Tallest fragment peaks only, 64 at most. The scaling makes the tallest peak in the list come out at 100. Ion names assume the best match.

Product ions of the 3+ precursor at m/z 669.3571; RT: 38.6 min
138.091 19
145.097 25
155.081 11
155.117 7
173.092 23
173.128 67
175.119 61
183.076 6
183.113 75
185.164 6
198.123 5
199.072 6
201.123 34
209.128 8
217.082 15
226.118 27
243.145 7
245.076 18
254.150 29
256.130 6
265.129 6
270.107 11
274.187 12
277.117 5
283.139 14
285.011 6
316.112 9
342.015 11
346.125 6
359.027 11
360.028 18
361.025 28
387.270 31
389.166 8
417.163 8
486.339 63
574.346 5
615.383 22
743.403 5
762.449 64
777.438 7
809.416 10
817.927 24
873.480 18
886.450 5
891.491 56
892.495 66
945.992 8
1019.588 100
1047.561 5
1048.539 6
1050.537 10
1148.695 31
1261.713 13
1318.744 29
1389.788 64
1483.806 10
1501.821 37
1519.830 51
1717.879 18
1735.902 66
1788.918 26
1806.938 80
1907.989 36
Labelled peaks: 175.119 = y(1) +R; 274.187 = y(2) +V; 387.270 = y(3) +L; 486.339 = y(4) +V; 615.383 = y(5) +E; 762.449 = y(6) +F; 891.491 = y(7) +E; 1019.588 = y(8) +K; 574.346 = y(9) 2+ +K; 1261.713 = y(10) +N; 1318.744 = y(11) +G; 1389.788 = y(12) +A; 201.123 = b(2) +VT; 873.480 = y(7)-H2O; 1717.879 = y(15)-NH3; 1788.918 = y(16)-NH3; 183.113 = b(2)-H2O; 254.150 = b(3)-H2O; 173.128 = a(2); 145.097 = int. TA-CO; 155.081 = int. TA-H2O; 173.092 = int. TA; 199.072 = int. TD-H2O; 217.082 = int. TD; 243.145 = int. NK; 245.076 = int. DE; 277.117 = int. EF; 316.112 = int. DEA; 346.125 = int. TDE; 389.166 = int. TATD; 417.163 = int. ATDE
Ranking:
* VTATDEAGNKKEFEVLVR, very strong, 99%
Modified residues: none
Chemical formula: C87H144N24O30
Calculated mass: 2005.0480 Da
Share of listed intensity explained: 59%
Bond coverage: 13 of 17
Protein: Aconitate hydratase (acnA, A0A0B6AKJ4)
Residues: 859-876
Observed mass: 2005.049 Da
Stretches of unproven order: V1-T2, A3-E6

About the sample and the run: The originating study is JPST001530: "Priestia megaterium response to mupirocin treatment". Biological source: Priestia megaterium NBRC 15308 = ATCC 14581. Experimental condition: strain: NBRC 15308 (ATCC 14581). Proteins were subjected to digestion with trypsin. Acquired on Q Exactive.